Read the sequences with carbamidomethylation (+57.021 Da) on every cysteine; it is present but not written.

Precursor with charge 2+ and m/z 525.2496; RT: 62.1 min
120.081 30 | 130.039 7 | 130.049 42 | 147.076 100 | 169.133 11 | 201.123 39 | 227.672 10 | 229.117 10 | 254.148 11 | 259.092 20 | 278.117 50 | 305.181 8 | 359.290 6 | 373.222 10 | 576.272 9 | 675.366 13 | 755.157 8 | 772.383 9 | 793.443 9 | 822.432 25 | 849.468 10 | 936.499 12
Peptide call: EEIFGPVMQ
Assignment confidence: secure
Monoisotopic mass: 1048.4899 Da
Precursor error: -5.0 ppm
Intensity explained: 60%
Backbone bonds with an ion: 4 of 8
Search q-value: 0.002
Specificity: one end was not made by the enzyme
Peak annotations:
147.08	y1
278.12	y2
259.09	b2
576.27	b5
772.38	b7
130.05	y1-NH3
254.15	internal-GPV
120.08	Imm-F

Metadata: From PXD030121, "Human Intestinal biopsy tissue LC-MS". Sample source (organism): Homo sapiens. The sample: material: colon biopsy tissue; clinical group: severe ulcerative colitis; treatment: none (no infliximab history). The protein sample was treated with trypsin for digestion. The peptide ions were fragmented by HCD; the mass spectrometer was Orbitrap Exploris 480.